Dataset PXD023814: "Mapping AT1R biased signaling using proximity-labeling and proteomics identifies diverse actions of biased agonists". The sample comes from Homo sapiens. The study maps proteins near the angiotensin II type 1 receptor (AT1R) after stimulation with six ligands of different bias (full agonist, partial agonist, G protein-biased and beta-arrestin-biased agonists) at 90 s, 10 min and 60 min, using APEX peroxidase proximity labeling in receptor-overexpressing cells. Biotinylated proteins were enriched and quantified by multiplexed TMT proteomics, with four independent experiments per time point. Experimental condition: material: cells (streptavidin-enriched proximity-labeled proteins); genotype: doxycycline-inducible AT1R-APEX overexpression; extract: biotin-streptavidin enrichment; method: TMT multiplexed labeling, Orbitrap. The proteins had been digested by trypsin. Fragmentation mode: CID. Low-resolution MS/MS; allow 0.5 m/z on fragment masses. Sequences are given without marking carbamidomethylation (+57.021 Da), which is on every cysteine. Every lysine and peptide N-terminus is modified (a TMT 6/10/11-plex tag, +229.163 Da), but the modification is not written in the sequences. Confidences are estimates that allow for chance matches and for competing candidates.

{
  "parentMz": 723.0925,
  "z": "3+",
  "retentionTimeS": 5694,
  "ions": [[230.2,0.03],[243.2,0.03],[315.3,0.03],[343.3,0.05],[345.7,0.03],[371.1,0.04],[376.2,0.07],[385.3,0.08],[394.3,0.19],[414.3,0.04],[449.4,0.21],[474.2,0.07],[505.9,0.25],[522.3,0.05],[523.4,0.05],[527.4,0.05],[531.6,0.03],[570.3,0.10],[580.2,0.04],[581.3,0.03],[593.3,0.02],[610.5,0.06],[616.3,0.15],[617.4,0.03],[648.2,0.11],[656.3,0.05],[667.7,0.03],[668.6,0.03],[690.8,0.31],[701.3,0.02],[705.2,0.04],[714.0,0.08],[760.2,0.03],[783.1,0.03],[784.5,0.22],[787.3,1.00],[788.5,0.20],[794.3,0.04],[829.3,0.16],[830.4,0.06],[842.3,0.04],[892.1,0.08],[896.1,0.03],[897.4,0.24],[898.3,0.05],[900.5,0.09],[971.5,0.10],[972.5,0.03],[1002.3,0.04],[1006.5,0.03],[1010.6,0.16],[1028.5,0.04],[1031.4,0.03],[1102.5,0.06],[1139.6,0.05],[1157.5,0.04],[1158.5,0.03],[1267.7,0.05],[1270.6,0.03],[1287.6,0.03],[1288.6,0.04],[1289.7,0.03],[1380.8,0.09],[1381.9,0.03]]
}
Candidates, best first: {"LALEQLLEQLPPAHPLR": "good"}
Mods: only the fixed ones; Elemental formula: C97[13C]4H168N25[15N]O26; Theoretical neutral mass: 2166.2728 Da; Intensity explained: 67%; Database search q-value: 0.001; Protein match: Serine/threonine-protein kinase N3 (PKN3, Q6P5Z2); Protein's organism: Homo sapiens; Measured neutral mass: 2166.256 Da
What each peak is: 787.3 y7, 690.8 b10++, 505.9 b7++ or y9-H2O++, 897.4 b6, 784.5 b5, 449.4 b6++, 788.5 y7 iso1, 394.3 y7++, 1010.6 b7, 570.3 b8++ or y10-H2O++, 1380.8 b10, 900.5 y8, 892.1 b14++, 385.3 y3, 898.3 b6 iso1, 522.3 y4, 527.4 b3, 343.3 b1, 656.3 b4, 1267.7 b9, 414.3 b2, 1028.5 y9, 1381.9 b10 iso1, 345.7 y6++, 1270.6 y11, 315.3 a1, 593.3 y5